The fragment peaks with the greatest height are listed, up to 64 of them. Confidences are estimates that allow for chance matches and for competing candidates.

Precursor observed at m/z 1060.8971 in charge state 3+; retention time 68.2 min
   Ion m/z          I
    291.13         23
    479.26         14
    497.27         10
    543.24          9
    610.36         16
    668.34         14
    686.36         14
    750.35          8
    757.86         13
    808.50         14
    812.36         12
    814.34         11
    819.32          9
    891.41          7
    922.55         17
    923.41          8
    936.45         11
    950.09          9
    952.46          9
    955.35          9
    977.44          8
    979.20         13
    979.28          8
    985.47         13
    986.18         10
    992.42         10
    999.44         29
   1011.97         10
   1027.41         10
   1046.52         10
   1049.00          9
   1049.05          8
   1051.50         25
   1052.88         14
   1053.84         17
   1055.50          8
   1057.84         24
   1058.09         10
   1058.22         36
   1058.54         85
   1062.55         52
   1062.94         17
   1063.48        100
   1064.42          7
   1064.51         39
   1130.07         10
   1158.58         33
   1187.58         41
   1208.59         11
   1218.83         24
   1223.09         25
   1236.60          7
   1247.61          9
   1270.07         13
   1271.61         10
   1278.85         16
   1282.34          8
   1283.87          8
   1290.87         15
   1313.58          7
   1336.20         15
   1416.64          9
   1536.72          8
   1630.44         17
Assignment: ILHFVVVGGGPTGVEFSAELHDFLVQDVAK [60%]
Measured neutral mass: 3179.669 Da
Fragment ions:
* 610.36 = b(5)
* 808.50 = b(7)
* 922.55 = b(9)
* 1130.07 = y(21)(2+)
* 1158.58 = y(22)(2+)

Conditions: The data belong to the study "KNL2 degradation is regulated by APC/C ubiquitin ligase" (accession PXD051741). Origin (species): Arabidopsis thaliana. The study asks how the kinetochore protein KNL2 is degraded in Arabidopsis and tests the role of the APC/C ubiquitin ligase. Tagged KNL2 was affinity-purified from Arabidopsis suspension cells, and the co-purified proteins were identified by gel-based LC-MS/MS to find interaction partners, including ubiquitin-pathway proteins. Proteins were digested with trypsin. Instrument used: maXis.